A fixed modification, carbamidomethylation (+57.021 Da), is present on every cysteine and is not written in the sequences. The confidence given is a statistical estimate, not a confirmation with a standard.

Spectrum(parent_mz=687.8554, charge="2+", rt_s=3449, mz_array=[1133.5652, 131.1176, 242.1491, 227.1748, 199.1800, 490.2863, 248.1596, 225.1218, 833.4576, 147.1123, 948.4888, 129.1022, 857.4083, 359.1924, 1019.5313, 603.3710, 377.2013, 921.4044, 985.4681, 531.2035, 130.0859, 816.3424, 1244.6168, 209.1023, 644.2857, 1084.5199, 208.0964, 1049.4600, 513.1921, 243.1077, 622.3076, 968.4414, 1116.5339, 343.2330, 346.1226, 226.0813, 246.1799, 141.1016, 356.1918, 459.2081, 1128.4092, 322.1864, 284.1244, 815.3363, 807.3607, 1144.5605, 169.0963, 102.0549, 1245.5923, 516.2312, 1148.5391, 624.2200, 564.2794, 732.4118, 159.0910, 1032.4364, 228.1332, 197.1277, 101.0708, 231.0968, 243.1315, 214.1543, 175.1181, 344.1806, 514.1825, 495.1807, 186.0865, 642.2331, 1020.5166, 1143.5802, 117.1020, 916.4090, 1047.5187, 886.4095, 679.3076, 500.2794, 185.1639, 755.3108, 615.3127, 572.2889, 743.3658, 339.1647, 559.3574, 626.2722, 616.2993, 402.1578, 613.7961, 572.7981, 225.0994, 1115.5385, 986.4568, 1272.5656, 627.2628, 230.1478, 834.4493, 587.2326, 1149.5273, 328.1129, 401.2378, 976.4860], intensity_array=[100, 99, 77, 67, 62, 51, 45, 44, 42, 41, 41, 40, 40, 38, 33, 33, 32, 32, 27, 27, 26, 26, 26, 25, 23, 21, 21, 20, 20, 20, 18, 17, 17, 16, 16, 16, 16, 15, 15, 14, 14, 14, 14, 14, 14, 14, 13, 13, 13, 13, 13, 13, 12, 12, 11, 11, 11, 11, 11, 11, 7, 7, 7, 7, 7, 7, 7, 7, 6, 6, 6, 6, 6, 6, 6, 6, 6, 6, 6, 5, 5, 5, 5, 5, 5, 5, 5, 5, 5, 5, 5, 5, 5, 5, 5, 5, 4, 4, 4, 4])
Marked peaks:
147.1123	y1
248.1596	y2
377.2013	y3
490.2863	y4
603.3710	y5
732.4118	y6
833.4576	y7
948.4888	y8
1019.5313	y9
1133.5652	y10
242.1491	b2
356.1918	b3
129.1022	y1-H2O
130.0859	y1-NH3
230.1478	y2-H2O
359.1924	y3-H2O
1116.5339	y10-NH3
622.3076	y11-H2O^2+
225.1218	b2-NH3
339.1647	b3-NH3
626.2722	b6-NH3
214.1543	a2
328.1129	internal-DTE-H2O
344.1806	internal-TEI
346.1226	internal-DTE
402.1578	internal-NADT
459.2081	internal-DTEI
101.0708	Imm-Q
102.0549	Imm-E
Candidate peptides:
1) LQNADTEIIETK | fairly high
Mods: none
Cleavages seen: 10 of 11
Residues the ladder does not order: L1-Q2
Looks chimeric with: LLVQNQDEM[Oxidation]LR, 2+, precursor 687.85. Ions: y1 175.1181, b2 227.1748, y4 564.2794, y5 679.3076, y6 807.3607, y7 921.4044, y8 1049.4600, y9 1148.5391

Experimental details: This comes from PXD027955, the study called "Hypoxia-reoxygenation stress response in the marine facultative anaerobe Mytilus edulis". Sample origin: Mytilus edulis. Recorded for this sample: material: digestive gland mitochondria; extract: phosphoprotein enrichment; treatment: normoxic control. Proteins were cut into peptides with trypsin. The instrument in this experiment was Q Exactive.